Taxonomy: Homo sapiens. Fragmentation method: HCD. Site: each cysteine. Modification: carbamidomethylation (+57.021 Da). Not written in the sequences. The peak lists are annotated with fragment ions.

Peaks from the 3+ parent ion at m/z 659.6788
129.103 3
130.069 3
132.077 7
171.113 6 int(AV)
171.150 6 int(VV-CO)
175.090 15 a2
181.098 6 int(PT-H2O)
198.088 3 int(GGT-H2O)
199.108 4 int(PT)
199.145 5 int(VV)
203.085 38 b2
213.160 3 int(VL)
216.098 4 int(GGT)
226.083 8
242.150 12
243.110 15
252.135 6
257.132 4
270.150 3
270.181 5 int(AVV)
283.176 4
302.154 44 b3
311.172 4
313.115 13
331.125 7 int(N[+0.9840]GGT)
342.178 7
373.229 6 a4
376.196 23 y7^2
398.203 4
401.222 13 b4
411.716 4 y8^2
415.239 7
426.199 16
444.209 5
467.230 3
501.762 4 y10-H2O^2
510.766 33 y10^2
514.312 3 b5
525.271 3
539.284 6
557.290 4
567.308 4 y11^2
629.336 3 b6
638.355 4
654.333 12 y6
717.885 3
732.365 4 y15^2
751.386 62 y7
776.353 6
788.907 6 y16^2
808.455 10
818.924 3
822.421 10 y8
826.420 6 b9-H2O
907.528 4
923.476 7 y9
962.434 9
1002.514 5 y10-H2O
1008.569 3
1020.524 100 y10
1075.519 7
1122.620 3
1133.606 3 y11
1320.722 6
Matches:
1. MAVVLN[+0.9840]GGTIPTAPPSHTGR: almost certain
Calculated mass: 1976.0149 Da | Precursor mass error: -0.2 ppm | Measured neutral mass: 1976.015 Da | Order taken from the database: M1-A2, G7-T9, P15-R20